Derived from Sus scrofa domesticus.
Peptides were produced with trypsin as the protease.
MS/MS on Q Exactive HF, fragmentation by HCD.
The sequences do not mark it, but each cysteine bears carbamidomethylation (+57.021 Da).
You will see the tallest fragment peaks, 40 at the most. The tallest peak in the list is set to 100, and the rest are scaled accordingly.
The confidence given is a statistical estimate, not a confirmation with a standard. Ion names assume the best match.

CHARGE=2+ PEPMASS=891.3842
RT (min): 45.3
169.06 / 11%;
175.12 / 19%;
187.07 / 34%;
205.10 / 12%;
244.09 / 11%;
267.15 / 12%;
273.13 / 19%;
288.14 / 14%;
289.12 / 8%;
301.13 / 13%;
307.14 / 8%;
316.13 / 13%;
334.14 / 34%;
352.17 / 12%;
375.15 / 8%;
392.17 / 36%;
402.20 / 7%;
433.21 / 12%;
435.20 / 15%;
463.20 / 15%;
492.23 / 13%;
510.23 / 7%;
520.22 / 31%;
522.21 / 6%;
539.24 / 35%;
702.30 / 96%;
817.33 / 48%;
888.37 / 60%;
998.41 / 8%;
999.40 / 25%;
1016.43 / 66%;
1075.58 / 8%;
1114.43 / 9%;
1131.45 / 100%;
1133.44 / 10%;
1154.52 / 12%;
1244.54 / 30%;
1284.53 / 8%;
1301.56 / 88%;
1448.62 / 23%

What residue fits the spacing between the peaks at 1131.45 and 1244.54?
The peaks are 113.09 apart, matching leucine or isoleucine (L/I) with residue mass 113.08.

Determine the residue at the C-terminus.
Arginine [R].

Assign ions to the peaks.
y9 1131.45 | y5 702.30 | y11 1301.56 | y8 1016.43 | y7 888.37 | y6 817.33 | y3 392.17 | y4 539.24 | b2 187.07 | b3 334.14 | b5-H2O 520.22 | y10 1244.54 | y8-NH3 999.40 | y12 1448.62 | y1 175.12 | b4-H2O 463.20 | b3-H2O 316.13 | int(GF) 205.10 | int(GFF) 352.17 | int(FGLD) 433.21 | int(DQ) 244.09 | b2-H2O 169.06 | y9-NH3 1114.43 | y8-H2O 998.41 | y11-NH3 1284.53 | y3-NH3 375.15 | y4-NH3 522.21

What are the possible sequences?
EGFFGLDQADYFGCR (prob. 99%)

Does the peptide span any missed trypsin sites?
None.

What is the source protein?
Laminin subunit alpha-5 (A0A480YRQ6), residues 810 to 824; it is shared, with other genes numbering 17.

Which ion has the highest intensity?
At m/z 1131.45: y9, corresponding to the last 9 residues (DQADYFGCR), charge 1+.

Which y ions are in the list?
y1, y3, y4, y5, y6, y7, y8, y9, y10, y11 and y12.